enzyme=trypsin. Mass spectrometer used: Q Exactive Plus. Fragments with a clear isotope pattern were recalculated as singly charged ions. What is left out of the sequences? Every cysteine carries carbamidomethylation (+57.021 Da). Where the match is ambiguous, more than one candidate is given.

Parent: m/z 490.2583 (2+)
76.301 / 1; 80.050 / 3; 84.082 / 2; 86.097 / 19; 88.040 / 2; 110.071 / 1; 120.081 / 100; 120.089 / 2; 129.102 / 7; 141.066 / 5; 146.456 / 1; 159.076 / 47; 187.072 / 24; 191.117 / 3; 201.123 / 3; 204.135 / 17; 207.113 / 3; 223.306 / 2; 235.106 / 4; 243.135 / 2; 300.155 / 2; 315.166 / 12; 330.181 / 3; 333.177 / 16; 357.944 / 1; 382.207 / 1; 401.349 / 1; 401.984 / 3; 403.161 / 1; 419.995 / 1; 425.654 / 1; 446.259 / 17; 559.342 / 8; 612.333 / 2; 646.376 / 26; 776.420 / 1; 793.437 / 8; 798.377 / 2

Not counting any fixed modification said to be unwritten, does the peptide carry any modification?
Nope.

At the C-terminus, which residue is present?
Lysine (K).

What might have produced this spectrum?
DAFSIIEGK - 99%

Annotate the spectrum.
204.135  y2
333.177  y3
446.259  y4
559.342  y5
646.376  y6
793.437  y7
187.072  b2
129.102  y1-H2O
315.166  y3-H2O
776.420  y7-NH3
403.161  b4-H2O
88.040  a1
159.076  a2
201.123  internal SI
207.113  internal FS-CO
235.106  internal FS
243.135  internal IE
300.155  internal IEG
84.082  imm. K-NH3
86.097  imm. L/I
120.081  imm. F

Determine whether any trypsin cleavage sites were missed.
Missed cleavages: none.

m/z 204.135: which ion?
m/z 204.135 represents y2, namely the last 2 residues (GK), charge 1+.

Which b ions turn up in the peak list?
b2.

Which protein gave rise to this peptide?
Adenylosuccinate lyase (purB, A0A060HRD3), residues 134 to 142.